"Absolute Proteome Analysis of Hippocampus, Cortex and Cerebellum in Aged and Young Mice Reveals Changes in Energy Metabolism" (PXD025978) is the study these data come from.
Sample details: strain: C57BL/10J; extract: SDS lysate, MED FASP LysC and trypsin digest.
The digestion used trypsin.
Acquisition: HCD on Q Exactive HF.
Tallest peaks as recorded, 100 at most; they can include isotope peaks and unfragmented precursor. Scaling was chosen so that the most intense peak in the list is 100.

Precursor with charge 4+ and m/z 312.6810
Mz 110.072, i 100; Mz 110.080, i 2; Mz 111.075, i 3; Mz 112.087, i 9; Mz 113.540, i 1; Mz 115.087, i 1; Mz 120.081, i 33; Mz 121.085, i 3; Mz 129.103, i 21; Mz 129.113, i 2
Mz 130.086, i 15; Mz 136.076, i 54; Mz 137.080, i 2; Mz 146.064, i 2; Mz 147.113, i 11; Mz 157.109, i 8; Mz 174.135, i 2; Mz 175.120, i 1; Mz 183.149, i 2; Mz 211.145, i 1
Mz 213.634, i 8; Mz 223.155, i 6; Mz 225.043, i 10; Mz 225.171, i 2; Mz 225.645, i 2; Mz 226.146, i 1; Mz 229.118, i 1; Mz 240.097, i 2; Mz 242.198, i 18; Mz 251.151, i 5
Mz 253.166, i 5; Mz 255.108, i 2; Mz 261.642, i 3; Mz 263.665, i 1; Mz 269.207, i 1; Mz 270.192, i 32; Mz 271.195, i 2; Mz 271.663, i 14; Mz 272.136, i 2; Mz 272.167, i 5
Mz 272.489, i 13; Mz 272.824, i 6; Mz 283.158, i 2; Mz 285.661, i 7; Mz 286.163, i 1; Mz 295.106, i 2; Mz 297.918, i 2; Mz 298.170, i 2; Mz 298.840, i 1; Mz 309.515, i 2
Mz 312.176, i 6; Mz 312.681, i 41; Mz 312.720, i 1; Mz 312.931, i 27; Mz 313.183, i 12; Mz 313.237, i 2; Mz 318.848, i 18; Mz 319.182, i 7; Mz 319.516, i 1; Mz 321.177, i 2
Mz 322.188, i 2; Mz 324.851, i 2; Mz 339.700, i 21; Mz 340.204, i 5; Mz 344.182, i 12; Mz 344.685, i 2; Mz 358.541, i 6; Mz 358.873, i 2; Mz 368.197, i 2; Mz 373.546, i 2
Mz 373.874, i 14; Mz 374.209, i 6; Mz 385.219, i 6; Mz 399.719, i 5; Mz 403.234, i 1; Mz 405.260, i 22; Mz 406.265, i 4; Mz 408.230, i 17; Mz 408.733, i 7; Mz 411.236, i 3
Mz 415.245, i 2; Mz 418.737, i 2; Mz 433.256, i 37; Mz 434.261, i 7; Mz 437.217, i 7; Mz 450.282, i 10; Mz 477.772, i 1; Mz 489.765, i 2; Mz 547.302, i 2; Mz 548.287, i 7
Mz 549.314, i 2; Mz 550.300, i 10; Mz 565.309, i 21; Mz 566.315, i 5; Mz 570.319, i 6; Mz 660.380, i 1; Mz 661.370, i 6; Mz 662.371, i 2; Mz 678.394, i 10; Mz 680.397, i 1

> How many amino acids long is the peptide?
Residues: 9.

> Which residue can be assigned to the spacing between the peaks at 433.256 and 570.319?
The interval measures 137.063 and matches histidine (H), residue mass 137.059.

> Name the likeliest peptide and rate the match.
RLYHLDRFK (0.99)

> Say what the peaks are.
110.072 immonium H, 111.075 immonium H iso1, 112.087 immonium R-NH3, 120.081 immonium F, 121.085 immonium F iso1, 129.103 y1-H2O, 129.113 a1, 130.086 y1-NH3, 136.076 immonium Y, 137.080 immonium Y iso1, 147.113 y1, 223.155 HL-CO internal, 225.645 y3(2+), 229.118 LD internal, 242.198 a2, 251.151 HL internal, 253.166 b2-NH3, 270.192 b2, 271.195 b2 iso1, 272.136 DR internal, 272.489 y6(3+), 272.824 y6(3+) iso1, 283.158 y4(2+), 285.661 b4(2+), 286.163 b4(2+) iso1, 312.681 precursor(4+), 312.931 precursor(4+) iso1, 313.183 precursor(4+) iso2, 318.848 b7(3+), 319.182 b7(3+) iso1, 319.516 b7(3+) iso2, 339.700 y5(2+), 340.204 y5(2+) iso1, 385.219 LDR internal, 399.719 b6(2+), 405.260 a3, 406.265 a3 iso1, 408.230 y6(2+), 408.733 y6(2+) iso1, 415.245 b3-H2O, 433.256 b3, 434.261 b3 iso1, 450.282 y3, 477.772 b7(2+), 489.765 y7(2+), 547.302 y4-H2O, 548.287 y4-NH3, 565.309 y4, 566.315 y4 iso1, 570.319 b4, 660.380 y5-H2O, 661.370 y5-NH3, 662.371 y5-NH3 iso1, 678.394 y5

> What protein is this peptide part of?
PH and SEC7 domain-containing protein 3 (Psd3, Q2PFD7), residues 580 to 588.

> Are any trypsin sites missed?
After R1 and R7; 2 in total.

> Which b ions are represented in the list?
b2, b3, b4, b6 and b7.